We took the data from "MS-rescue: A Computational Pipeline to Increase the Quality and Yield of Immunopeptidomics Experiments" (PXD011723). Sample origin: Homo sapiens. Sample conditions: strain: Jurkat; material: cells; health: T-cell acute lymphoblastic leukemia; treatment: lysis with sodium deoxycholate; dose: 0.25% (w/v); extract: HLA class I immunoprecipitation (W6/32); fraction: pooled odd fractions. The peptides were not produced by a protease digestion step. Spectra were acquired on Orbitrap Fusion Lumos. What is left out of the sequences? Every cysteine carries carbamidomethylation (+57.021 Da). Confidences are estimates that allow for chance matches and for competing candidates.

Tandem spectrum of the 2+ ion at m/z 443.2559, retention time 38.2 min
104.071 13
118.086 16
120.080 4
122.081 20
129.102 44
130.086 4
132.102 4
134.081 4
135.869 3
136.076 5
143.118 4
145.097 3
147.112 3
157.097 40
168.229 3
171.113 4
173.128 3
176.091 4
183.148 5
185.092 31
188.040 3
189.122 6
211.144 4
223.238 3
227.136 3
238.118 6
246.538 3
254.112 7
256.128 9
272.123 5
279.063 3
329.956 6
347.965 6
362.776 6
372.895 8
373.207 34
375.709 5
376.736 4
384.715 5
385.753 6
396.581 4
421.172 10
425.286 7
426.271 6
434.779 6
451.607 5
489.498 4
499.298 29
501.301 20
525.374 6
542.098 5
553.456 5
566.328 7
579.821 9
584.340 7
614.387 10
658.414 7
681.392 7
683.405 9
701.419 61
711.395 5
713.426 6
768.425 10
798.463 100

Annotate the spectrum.
ion	m/z
y1	118.086
y2	189.122
y4	373.207
y5	501.301
y6	614.387
y7	701.419
y8	798.463
b2	185.092
b3	272.123
b8	768.425
b8(2+)	384.715
y2-H2O	171.113
y7-H2O	683.405
b3-H2O	254.112
b8-H2O(2+)	375.709
a2	157.097
PSA-H2O internal	238.118
PSA internal	256.128
PSLK internal	426.271

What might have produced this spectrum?
SPSLKPSAV, very high

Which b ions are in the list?
b2, b3 and b8.

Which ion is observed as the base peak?
The peak at m/z 798.463 belongs to y8, i.e. the last 8 residues (PSLKPSAV), charge 1+.